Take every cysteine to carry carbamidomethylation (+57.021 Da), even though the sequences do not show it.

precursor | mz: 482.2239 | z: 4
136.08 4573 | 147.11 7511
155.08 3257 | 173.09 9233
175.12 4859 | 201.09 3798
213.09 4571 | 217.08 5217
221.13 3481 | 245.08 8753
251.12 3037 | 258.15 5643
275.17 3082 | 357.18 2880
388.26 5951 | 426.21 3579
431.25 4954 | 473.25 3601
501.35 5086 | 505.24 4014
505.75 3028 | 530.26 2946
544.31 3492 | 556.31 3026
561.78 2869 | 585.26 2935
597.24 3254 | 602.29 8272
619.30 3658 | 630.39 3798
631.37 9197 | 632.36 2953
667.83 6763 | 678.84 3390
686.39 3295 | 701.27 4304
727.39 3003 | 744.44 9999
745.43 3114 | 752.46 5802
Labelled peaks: y1 147.11 | a2 173.09 | b2 201.09 | y7²⁺ 426.21 | FPDL internal 473.25 | y9²⁺ 505.24 | y10²⁺ 561.78 | y11²⁺ 619.30 | y12²⁺ 667.83
What it could be: {"AEDEFPDLSAHNNHMAK": "fairly high"}
PTMs: none
Formula: C81H120N24O29S
Calculated mass: 1924.8374 Da
Explained intensity: 24%
Stretches of unproven order: A1-E2, D3-F5, S9-A10, H11-A16

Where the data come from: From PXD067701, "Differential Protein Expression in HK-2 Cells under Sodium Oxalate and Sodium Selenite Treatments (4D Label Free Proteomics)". The sample under study is from Homo sapiens. Recorded for this sample: strain: HK-2; material: cells. Protein cleavage by trypsin. How were the spectra acquired? On Q Exactive, using HCD.